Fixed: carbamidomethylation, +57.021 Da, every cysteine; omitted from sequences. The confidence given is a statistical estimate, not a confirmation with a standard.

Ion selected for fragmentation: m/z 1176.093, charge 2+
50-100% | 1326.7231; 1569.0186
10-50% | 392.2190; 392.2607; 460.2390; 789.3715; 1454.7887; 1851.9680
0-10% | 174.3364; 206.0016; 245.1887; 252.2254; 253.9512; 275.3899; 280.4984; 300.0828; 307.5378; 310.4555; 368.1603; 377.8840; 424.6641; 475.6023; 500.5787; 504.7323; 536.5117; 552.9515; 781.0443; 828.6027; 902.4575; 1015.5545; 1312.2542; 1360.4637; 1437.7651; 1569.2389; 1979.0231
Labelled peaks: y12 1326.72 | y4 460.24 | y13 1454.79 | y7 789.37 | y13-NH3 1437.77 | b3-H2O 300.08 | y8 902.46 | internal GYF 368.16
Assignment: DDSVGYFIQPTILITNNPTDK
Conf.: 90%
Mods: none
Chemical formula: C105H163N25O36
Theoretical neutral mass: 2350.1693 Da
Bonds covered: 5 of 20
Observed mass: 2350.171 Da

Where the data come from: The sample comes from Schistosoma mansoni. Sample conditions: material: esophageal fragment of adult worm; time: adult, 45 days after mouse infection. enzyme=trypsin. MS/MS acquired on Q Exactive HF.